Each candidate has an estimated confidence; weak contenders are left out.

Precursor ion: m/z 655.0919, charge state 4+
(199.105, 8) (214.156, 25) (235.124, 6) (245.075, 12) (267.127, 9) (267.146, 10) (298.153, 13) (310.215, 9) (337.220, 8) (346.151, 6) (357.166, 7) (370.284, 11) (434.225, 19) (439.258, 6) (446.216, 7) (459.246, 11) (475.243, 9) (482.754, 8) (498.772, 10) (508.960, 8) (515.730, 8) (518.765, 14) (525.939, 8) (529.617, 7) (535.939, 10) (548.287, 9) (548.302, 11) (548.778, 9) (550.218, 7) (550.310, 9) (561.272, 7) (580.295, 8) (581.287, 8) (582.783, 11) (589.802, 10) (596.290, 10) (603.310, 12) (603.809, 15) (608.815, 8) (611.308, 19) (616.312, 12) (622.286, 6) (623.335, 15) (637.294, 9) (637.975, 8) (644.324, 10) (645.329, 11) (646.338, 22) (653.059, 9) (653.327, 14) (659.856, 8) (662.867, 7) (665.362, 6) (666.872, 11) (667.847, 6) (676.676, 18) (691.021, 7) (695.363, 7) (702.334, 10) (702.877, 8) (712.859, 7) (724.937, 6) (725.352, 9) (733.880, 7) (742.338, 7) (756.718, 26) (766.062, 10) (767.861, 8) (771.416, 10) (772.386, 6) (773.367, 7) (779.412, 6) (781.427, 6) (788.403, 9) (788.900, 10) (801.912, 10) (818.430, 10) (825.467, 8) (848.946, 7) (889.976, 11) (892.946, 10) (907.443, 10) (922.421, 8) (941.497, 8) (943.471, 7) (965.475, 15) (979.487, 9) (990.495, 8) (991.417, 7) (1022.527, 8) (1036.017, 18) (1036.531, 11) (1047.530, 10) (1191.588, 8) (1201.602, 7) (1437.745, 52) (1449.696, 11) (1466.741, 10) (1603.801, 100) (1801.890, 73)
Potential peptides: {"DEVRTGTYRQLFHPEQLITGKE": 0.90}
Mods: none | Formula: C115H181N33O37 | Theoretical neutral mass: 2616.3296 Da | Error: +3.4 ppm
Fragment annotation:
- y4, 434.225
- y8^2, 459.246
- b2, 245.075
- b8, 922.421
- b12, 1466.741
- b12^2, 733.880
- b13, 1603.801
- b16^2, 979.487
- b16^3, 653.327
- b17^2, 1036.017
- b17^3, 691.021
- y7-NH3, 771.416
- y9-H2O^2, 498.772
- b7-NH3, 742.338
- b12-NH3, 1449.696
- b12-NH3^2, 725.352

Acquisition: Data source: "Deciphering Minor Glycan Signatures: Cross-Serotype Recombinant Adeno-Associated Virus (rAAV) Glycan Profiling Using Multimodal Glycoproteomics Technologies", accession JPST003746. The sample: organism: adeno-associated virus (recombinant vector); strain: AAV serotype 5; material: purified recombinant AAV vector preparation. The protein sample was treated with Asp-N for digestion. The spectra were recorded on timsTOF fleX MALDI-2.